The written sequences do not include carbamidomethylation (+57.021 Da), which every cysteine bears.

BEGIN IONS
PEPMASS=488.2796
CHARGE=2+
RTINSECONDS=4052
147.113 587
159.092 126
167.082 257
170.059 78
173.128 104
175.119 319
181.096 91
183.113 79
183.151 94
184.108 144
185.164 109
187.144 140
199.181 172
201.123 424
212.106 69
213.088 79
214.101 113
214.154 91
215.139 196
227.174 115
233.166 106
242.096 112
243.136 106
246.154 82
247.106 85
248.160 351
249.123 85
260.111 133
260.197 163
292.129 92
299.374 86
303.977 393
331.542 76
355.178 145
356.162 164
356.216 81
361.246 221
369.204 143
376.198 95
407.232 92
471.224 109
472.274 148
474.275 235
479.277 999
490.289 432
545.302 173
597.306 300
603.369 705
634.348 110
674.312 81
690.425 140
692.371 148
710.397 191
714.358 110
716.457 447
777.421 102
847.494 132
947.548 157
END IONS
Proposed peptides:
1) QMLLELTK | 0.99
Formula: C43H78N10O13S
Error: -2.5 ppm
Intensity explained: 54%
Bond coverage: 7 of 7
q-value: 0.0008
Protein match: BCL2 like 13 (BCL2L13, A0AAA9SC71)
Organism: Bos taurus
Ions assigned:
  147.113 y1
  248.160 y2
  361.246 y3
  490.289 y4
  603.369 y5
  716.457 y6
  847.494 y7
  260.111 b2
  472.274 y4-H2O
  242.096 b2-H2O
  355.178 b3-H2O
  356.162 b3-NH3
  597.306 b5-H2O
  710.397 b6-H2O
  479.277 precursor-H2O 2+
  187.144 internal-LT-CO
  199.181 internal-LL-CO
  215.139 internal-LT
  227.174 internal-LL
  243.136 internal-LE
  356.216 internal-LLE

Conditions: Organism of origin: Bos taurus. Sample conditions: material: testes parenchyma. Digestion of the proteins employed trypsin. Instrument and fragmentation method: Q Exactive, HCD.